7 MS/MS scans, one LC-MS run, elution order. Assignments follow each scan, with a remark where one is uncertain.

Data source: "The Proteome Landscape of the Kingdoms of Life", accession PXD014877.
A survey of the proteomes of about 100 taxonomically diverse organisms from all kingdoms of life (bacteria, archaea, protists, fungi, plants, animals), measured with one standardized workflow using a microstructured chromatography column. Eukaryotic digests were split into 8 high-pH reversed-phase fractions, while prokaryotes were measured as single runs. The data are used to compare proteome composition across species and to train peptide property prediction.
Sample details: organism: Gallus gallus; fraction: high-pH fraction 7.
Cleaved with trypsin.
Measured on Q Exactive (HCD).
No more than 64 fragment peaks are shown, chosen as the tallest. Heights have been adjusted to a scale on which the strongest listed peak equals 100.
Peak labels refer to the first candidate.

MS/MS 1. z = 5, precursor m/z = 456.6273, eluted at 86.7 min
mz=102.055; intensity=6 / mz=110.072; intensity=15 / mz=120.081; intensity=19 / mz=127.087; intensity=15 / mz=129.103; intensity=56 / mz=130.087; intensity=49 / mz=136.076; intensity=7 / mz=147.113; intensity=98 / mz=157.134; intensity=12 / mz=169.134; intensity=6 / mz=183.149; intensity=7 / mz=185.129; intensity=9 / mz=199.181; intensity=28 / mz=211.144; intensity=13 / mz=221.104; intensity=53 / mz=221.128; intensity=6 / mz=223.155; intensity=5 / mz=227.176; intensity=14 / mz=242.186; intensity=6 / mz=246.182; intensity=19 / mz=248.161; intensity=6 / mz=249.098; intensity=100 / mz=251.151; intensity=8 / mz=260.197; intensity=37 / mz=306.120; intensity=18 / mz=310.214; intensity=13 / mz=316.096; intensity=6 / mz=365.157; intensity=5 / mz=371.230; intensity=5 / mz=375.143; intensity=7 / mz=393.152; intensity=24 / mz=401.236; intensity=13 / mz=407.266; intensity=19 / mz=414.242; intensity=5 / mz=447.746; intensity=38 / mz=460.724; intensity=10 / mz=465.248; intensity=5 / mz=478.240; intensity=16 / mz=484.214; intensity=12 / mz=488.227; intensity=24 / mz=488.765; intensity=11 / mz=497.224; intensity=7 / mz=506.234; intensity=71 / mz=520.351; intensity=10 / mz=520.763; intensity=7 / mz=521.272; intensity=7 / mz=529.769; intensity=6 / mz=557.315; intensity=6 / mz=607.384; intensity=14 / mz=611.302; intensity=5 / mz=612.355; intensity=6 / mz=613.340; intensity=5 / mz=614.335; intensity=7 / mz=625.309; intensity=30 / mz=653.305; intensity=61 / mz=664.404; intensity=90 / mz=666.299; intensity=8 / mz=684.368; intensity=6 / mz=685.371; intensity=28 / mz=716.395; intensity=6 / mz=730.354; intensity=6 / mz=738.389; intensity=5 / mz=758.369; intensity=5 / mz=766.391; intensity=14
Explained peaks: none made
Potential peptides: no reliable match

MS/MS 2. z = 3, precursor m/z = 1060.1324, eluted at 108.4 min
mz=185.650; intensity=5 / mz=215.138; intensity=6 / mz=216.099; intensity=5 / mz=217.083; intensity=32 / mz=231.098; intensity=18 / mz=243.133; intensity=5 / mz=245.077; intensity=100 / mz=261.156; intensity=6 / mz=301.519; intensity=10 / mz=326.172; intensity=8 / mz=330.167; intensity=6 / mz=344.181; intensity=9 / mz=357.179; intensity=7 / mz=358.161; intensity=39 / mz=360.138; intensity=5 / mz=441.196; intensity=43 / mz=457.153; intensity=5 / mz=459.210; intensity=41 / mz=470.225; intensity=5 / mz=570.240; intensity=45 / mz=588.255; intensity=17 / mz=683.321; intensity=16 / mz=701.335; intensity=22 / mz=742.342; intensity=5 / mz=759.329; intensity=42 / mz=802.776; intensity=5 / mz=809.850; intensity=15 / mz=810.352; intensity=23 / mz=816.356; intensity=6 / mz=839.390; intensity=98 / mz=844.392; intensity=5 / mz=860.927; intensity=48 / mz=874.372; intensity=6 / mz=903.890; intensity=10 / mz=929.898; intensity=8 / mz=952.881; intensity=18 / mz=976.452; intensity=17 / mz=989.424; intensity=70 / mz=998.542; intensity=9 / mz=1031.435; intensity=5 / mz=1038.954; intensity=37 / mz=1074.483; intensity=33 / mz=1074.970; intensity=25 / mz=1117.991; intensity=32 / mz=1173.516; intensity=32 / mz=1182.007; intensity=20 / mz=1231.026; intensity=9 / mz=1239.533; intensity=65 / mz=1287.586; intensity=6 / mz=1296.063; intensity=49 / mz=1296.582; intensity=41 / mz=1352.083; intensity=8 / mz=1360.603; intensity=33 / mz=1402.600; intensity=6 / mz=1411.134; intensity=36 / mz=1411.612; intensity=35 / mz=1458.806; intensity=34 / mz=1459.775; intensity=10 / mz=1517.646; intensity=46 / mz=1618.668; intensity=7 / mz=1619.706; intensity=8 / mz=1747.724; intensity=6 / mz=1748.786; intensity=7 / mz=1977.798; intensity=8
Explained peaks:
- 261.156: y2
- 742.342: y7
- 839.390: y8
- 976.452: y9
- 1517.646: y14
- 759.329: y14^2+
- 1618.668: y15
- 809.850: y15^2+
- 1747.724: y16
- 874.372: y16^2+
- 1977.798: y18
- 989.424: y18^2+
- 1038.954: y19^2+
- 1074.483: y20^2+
- 1117.991: y21^2+
- 1182.007: y22^2+
- 1239.533: y23^2+
- 1296.063: y24^2+
- 1360.603: y25^2+
- 1411.134: y26^2+
- 245.077: b2
- 358.161: b3
- 459.210: b4
- 588.255: b5
- 701.335: b6
- 816.356: b7
- 1031.435: b9
- 1402.600: y13-H2O
- 929.898: y17-H2O^2+
- 1173.516: y22-NH3^2+
- 1231.026: y23-NH3^2+
- 1352.083: y25-NH3^2+
- 441.196: b4-H2O
- 570.240: b5-H2O
- 683.321: b6-H2O
- 217.083: a2
- 330.167: a3
- 215.138: LT internal
- 216.099: QS internal
- 231.098: TE internal
- 243.133: EL internal
- 326.172: ELT-H2O internal
- 344.181: ELT internal
- 357.179: LDQ internal
- 360.138: TEE internal
- 810.352: y15^2+ M+1
Potential peptides:
#1 DELTELDQSAVTEETPEGEEHPPAD[-18.0106]SENK, 50%
#2 DELTELDQSAVTEETPEGEEHPPADS[-18.0106]ENK, 25%
#3 DELTELDQSAVTEETPEGEEHPPADSE[-18.0106]NK, 15%
Localization is not certain.

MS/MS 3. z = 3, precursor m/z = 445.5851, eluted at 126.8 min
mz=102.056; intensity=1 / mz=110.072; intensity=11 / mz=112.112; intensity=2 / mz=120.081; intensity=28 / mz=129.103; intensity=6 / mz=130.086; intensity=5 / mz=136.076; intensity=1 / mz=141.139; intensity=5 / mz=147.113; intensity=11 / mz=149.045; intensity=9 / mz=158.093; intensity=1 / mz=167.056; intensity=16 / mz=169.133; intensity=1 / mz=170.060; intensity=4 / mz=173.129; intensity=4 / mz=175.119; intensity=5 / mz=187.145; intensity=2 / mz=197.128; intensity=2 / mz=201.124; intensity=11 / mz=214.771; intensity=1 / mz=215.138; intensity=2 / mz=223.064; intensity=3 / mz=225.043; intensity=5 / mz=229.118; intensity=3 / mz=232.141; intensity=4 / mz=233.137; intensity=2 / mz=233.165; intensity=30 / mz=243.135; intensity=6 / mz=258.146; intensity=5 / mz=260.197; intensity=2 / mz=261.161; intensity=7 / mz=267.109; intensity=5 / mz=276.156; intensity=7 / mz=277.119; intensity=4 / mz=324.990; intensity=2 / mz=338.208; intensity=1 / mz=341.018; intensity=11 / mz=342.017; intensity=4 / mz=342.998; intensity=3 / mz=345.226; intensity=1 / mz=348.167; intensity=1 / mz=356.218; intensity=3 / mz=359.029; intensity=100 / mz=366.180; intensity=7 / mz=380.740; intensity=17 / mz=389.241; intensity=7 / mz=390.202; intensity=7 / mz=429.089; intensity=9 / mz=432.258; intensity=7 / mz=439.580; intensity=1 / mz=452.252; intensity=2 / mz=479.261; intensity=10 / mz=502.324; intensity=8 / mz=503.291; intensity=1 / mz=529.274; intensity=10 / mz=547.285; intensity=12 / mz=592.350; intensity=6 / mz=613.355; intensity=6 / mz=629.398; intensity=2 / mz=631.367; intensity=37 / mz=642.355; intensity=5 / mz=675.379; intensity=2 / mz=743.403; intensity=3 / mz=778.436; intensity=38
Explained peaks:
- 175.119: y1
- 232.141: y2
- 345.226: y3
- 432.258: y4
- 529.274: y5
- 642.355: y6
- 743.403: y7
- 267.109: b2
- 366.180: b3
- 479.261: b4
- 592.350: b5
- 452.252: b8^2+
- 158.093: y1-NH3
- 348.167: b3-H2O
- 675.379: b6-H2O
- 439.580: p-H2O^3+
- 102.056: imm E
- 110.072: imm H
Potential peptides:
#1 HEVLLTLD[-18.0106]SLGR, 60%
#2 HEVLLT[-18.0106]LDSLGR, 20%
Localization is not certain.

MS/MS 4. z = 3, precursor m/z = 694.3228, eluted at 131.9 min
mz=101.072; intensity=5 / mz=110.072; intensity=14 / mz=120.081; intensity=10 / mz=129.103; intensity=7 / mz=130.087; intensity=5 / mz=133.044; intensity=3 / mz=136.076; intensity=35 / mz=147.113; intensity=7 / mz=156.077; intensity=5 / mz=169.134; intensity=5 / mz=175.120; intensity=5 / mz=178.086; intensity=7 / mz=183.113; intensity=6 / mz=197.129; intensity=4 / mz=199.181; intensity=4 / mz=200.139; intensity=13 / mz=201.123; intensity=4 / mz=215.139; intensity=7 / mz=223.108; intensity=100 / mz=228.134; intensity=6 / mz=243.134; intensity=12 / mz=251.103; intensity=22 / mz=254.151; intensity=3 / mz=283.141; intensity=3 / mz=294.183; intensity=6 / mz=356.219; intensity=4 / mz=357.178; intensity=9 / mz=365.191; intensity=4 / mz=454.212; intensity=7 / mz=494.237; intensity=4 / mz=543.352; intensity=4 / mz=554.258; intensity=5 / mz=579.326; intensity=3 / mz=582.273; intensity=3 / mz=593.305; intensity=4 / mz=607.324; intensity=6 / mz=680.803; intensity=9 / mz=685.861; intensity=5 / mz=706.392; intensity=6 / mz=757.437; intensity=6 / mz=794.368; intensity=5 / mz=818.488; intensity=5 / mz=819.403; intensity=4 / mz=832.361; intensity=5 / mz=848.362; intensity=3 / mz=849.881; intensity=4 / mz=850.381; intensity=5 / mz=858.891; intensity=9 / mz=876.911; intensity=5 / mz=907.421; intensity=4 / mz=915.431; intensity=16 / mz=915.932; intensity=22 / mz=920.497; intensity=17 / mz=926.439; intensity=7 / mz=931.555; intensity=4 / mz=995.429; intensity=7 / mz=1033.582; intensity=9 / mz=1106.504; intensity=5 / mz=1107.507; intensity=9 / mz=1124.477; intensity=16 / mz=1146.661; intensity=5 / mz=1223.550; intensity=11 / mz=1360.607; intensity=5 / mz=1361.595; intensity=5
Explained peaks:
- 147.113: y1
- 294.183: y2
- 454.212: y3
- 582.273: y4
- 832.361: y6
- 995.429: y7
- 1124.477: y8
- 1223.550: y9
- 1360.607: y10
- 680.803: y10^2+
- 794.368: y12^2+
- 858.891: y13^2+
- 915.431: y14^2+
- 251.103: b2
- 129.103: y1-H2O
- 130.087: y1-NH3
- 849.881: y13-H2O^2+
- 850.381: y13-NH3^2+
- 223.108: a2
- 200.139: NL-CO internal
- 215.139: LE-CO internal
- 228.134: NL internal
- 243.134: LE internal
- 357.178: LEN internal
- 365.191: NLH internal
- 494.237: ENLH internal
- 101.072: imm Q
- 110.072: imm H
- 120.081: imm F
- 133.044: imm C(cam)
- 136.076: imm Y
- 915.932: y14^2+ M+1
Potential peptides:
#1 SYLENLHVEYSYQC[+57.0215]FK picked at isotope +1, 99%
Formula: C95H134N22O29S
Protein match: Cytochrome c oxidase assembly factor 7 (COA7, A0A8V1A5Q3)
Position in protein: 106-121

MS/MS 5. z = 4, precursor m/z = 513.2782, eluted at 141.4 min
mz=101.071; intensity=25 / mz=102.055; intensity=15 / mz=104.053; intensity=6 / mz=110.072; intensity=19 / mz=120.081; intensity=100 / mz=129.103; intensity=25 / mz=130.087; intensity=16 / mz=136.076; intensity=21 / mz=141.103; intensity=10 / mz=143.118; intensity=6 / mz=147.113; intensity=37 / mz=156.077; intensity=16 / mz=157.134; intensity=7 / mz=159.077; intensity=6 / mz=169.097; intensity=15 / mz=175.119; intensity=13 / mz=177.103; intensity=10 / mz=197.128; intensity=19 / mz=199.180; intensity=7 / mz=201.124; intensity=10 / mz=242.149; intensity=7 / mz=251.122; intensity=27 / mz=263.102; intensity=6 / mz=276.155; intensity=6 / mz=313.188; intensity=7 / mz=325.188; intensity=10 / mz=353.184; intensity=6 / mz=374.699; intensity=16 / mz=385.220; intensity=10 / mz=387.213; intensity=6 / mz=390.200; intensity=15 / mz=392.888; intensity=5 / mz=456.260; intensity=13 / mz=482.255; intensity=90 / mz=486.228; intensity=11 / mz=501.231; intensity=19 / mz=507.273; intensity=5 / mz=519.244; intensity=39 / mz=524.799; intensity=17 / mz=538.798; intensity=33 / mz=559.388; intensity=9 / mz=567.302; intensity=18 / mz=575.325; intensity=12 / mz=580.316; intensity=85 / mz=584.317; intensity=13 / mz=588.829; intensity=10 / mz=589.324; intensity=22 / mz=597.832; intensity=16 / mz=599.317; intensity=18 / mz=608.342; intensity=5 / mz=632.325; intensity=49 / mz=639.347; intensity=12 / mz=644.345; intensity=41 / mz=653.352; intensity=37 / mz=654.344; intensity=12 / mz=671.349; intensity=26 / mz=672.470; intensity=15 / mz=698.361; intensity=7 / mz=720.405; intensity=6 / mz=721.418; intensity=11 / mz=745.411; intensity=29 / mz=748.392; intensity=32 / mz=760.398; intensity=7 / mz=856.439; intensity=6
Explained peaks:
- 147.113: y1
- 276.155: y2
- 390.200: y3
- 519.244: y4
- 632.325: y5
- 745.411: y6
- 456.260: b3
- 482.255: b8^2+
- 538.798: b9^2+
- 589.324: b10^2+
- 653.352: b11^2+
- 129.103: y1-H2O
- 130.087: y1-NH3
- 501.231: y4-H2O
- 251.122: y4-H2O^2+
- 856.439: y7-NH3
- 580.316: b10-H2O^2+
- 644.345: b11-H2O^2+
- 242.149: QL internal
- 101.071: imm Q
- 102.055: imm E
- 110.072: imm H
Potential peptides:
#1 [+57.0215]-RLEIAHADLTQLLENEK, 30%
#2 RLE[+57.0215]IAHADLTQLLENEK, 30%
#3 RLEIAH[+57.0215]ADLTQLLENEK, 5%
Localization is not certain.

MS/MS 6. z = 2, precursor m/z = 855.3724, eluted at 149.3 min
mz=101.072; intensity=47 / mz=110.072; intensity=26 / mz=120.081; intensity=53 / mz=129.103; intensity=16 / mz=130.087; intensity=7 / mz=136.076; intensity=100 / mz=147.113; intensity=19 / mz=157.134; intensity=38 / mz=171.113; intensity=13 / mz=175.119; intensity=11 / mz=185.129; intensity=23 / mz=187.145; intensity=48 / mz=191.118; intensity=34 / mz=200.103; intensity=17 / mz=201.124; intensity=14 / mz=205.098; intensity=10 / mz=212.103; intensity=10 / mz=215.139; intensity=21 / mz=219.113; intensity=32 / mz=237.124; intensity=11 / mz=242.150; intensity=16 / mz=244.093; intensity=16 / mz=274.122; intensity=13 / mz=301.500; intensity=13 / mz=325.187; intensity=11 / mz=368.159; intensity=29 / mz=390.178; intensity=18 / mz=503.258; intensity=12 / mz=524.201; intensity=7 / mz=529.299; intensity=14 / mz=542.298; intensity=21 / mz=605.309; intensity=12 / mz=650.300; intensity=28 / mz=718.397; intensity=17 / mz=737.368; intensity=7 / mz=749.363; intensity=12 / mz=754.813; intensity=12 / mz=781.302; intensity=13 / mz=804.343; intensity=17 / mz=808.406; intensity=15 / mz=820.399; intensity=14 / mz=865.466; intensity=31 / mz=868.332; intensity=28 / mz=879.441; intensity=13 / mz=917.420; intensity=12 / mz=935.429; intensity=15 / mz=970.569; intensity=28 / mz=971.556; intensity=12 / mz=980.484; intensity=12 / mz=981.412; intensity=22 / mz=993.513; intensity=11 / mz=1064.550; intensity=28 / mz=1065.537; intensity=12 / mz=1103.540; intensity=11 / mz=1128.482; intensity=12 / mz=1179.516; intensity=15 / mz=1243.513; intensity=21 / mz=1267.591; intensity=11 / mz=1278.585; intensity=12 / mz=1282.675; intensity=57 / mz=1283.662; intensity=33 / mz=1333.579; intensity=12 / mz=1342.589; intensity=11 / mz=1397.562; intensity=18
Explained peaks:
- 147.113: y1
- 524.201: y4
- 781.302: y6
- 868.332: y7
- 981.412: y8
- 1128.482: y9
- 1243.513: y10
- 1342.589: y11
- 205.098: b2
- 368.159: b3
- 129.103: y1-H2O
- 130.087: y1-NH3
- 917.420: y8-CH4SO
- 1179.516: y10-CH4SO
- 1278.585: y11-CH4SO
- 120.081: imm F
- 136.076: imm Y
Potential peptides:
#1 FGYVDFLSAE[+57.0215]DM[+15.9949]DK, 70%

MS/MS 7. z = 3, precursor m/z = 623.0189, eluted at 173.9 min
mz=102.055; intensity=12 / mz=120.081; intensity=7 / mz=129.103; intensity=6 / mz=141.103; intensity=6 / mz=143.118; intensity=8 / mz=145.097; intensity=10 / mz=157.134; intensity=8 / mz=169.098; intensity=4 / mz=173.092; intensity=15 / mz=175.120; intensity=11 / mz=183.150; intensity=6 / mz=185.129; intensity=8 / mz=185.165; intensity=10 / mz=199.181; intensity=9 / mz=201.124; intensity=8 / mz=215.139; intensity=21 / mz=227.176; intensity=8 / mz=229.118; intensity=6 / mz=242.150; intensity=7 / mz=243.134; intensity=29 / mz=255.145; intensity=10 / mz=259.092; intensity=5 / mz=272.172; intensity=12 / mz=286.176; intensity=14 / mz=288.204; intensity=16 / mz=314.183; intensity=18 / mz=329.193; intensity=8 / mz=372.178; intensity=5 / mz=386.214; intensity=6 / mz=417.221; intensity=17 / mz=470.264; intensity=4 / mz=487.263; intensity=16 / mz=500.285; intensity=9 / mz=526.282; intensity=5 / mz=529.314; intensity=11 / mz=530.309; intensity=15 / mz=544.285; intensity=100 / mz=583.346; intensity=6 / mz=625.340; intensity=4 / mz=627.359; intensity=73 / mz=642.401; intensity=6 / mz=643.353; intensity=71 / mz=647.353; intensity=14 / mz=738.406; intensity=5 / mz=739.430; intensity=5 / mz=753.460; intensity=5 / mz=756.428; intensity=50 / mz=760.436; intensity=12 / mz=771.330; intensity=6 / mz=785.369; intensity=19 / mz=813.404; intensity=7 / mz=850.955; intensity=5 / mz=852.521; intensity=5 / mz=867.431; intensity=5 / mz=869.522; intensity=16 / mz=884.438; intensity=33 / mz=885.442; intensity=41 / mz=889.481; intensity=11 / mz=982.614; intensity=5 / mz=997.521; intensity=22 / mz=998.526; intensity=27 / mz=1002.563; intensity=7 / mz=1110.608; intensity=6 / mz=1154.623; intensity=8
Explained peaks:
- 175.120: y1
- 272.172: y2
- 386.214: y3
- 487.263: y4
- 544.285: y5
- 643.353: y6
- 869.522: y8
- 982.614: y9
- 185.129: b2
- 242.150: b3
- 470.264: b5
- 785.369: b8
- 884.438: b9
- 997.521: b10
- 1110.608: b11
- 255.145: y2-NH3
- 625.340: y6-H2O
- 157.134: a2
- 199.181: LL-CO internal
- 201.124: VE-CO internal
- 227.176: LL internal
- 229.118: VE internal
- 259.092: EE internal
- 102.055: imm E
- 885.442: b9 M+1
- 998.526: b10 M+1
Potential peptides:
#1 IAGVEEADVLLLVGTNPR picked at isotope +1, 85%
#2 IAGVEEADVILLVGTNPR picked at isotope +1, 10%
Mass alone cannot separate the I and L versions.
Formula: C82H140N22O27